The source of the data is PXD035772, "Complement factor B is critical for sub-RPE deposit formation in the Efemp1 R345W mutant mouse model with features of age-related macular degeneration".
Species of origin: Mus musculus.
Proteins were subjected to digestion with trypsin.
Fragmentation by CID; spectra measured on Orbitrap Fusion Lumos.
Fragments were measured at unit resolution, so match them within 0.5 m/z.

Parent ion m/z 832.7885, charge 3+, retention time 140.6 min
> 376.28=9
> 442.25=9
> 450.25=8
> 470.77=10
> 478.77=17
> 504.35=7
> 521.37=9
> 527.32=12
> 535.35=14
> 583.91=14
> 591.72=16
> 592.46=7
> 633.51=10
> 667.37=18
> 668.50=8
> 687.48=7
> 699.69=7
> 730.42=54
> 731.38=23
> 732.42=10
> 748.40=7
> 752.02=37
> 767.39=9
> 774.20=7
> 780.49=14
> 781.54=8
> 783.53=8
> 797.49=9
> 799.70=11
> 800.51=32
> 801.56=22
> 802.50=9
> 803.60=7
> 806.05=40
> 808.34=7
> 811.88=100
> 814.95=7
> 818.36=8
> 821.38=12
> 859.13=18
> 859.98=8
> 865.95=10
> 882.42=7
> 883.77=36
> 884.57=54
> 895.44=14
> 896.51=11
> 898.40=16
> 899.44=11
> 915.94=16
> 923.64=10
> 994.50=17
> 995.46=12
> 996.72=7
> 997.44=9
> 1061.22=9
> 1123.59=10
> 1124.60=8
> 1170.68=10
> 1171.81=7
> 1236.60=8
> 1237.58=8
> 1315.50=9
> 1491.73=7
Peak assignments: 376.28 -> y1+, 504.35 -> y2+, 667.37 -> y3+, 780.49 -> y4+, 895.44 -> y5+, 994.50 -> y6+, 1123.59 -> y7+, 883.77 -> y13++, 699.69 -> y16+++, 730.42 -> b5+, 898.40 -> b7+, 1236.60 -> b10+, 687.48 -> b11++, 752.02 -> b12++, 859.13 -> b14++, 915.94 -> b15++, 997.44 -> b16++, 1061.22 -> b17++, 668.50 -> y3+ M+1, 731.38 -> b5+ M+1, 781.54 -> y4+ M+1, 899.44 -> b7+ M+1, 1124.60 -> y7+ M+1
Match: (+229.16)-LGQSDPAPLQHQ(+0.98)VDIYQK(+229.16)
Match probability: 0.90
Molecular formula: C106[13C]8H180N26[15N]2O34
Calculated mass: 2495.3426 Da
Precursor error: +0.4 ppm
Explained intensity: 38%
Cleavages seen: 11 of 17
Measured neutral mass: 2495.344 Da
Residues whose order the peaks leave open: L1-G2, Q3-D5, P6-A7, P8-Q10